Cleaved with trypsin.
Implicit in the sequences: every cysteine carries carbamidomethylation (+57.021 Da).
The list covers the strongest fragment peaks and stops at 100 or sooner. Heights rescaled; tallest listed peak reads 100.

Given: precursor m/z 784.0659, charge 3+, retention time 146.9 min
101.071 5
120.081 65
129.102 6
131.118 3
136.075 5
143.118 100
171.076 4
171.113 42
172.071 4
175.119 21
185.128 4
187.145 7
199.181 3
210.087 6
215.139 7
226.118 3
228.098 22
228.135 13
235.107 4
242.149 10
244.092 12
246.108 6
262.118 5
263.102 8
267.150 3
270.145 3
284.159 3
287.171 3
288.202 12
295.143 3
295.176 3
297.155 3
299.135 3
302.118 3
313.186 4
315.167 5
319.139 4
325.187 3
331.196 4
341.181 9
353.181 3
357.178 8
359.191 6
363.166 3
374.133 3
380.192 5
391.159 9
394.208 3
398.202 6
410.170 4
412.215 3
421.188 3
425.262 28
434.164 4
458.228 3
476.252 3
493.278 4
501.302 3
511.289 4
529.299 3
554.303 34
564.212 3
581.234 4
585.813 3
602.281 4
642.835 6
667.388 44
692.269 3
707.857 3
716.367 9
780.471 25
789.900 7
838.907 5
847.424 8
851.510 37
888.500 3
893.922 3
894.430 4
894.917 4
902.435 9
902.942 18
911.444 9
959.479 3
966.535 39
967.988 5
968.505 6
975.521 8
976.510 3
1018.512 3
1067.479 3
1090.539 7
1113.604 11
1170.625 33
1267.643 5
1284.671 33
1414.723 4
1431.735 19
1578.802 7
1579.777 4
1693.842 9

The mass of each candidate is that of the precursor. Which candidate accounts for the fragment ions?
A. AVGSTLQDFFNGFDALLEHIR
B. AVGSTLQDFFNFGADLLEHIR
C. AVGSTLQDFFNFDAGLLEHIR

A.

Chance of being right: 99%
Peak identities: 175.119 [y1] | 288.202 [y2] | 425.262 [y3] | 554.303 [y4] | 667.388 [y5] | 780.471 [y6] | 851.510 [y7] | 966.535 [y8] | 1113.604 [y9] | 1170.625 [y10] | 585.813 [y10++] | 1284.671 [y11] | 642.835 [y11++] | 1431.735 [y12] | 716.367 [y12++] | 1578.802 [y13] | 789.900 [y13++] | 1693.842 [y14] | 847.424 [y14++] | 911.444 [y15++] | 967.988 [y16++] | 1018.512 [y17++] | 1090.539 [y19++] | 171.113 [b2] | 228.135 [b3] | 315.167 [b4] | 529.299 [b6] | 1267.643 [y11-NH3] | 1414.723 [y12-NH3] | 707.857 [y12-NH3++] | 838.907 [y14-NH3++] | 902.942 [y15-NH3++] | 959.479 [y16-NH3++] | 297.155 [b4-H2O] | 398.202 [b5-H2O] | 511.289 [b6-H2O] | 902.435 [b9-NH3] | 143.118 [a2] | 287.171 [a4] | 501.302 [a6] | 172.071 [int(NG)] | 185.128 [int(AL)] | 187.145 [int(TL-CO)] | 215.139 [int(TL)] | 228.098 [int(GST-H2O)] | 235.107 [int(DF-CO)] | 242.149 [int(LQ)] | 244.092 [int(QD)] | 246.108 [int(GST)] | 262.118 [int(FN)] | 263.102 [int(DF)] | 267.150 [int(FF-CO)] | 295.143 [int(FF)] | 319.139 [int(FNG)] | 357.178 [int(LQD)] | 359.191 [int(GSTL)] | 380.192 [int(LEH)] | 391.159 [int(QDF)] | 410.170 [int(DFF)] | 434.164 [int(NGFD)] | 493.278 [int(LLEH)] | 101.071 [imm Q] | 120.081 [imm F]